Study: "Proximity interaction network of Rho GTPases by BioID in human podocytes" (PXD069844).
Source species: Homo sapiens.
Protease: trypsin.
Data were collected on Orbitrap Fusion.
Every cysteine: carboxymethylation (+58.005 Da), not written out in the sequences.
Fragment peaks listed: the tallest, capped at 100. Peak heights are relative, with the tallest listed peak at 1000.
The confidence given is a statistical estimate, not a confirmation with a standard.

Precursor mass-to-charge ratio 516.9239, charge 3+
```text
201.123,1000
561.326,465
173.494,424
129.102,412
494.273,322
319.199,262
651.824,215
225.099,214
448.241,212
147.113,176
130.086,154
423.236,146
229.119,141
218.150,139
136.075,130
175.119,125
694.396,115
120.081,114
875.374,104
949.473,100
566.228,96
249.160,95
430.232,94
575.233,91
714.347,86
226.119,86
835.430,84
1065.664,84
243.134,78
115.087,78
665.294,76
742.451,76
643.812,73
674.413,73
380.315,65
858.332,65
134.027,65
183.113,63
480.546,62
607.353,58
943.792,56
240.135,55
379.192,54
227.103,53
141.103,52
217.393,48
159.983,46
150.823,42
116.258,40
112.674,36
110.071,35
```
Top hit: DLQDKNCLLETAK (99%)
Formula: C64H109N17O25S; Calculated mass: 1547.7501 Da; Precursor mass error: -0.2 ppm; Matched intensity: 53%; Backbone bonds with an ion: 9 of 12; Source protein: Rho-associated protein kinase 2 (ROCK2, O75116); Position in protein: 601-613; Observed mass: 1547.750 Da; Residues the ladder does not order: D1-L2, Q3-K5
Labelled peaks: {"y1": 147.113, "y2": 218.150, "y3": 319.199, "y4": 448.241, "y5": 561.326, "y6": 674.413, "y7": 835.430, "y8": 949.473, "b2": 229.119, "b6": 714.347, "y1-H2O": 129.102, "y1-NH3": 130.086, "y4-H2O": 430.232, "y11-H2O++": 651.824, "b7-NH3": 858.332, "a2": 201.123, "internal LE": 243.134}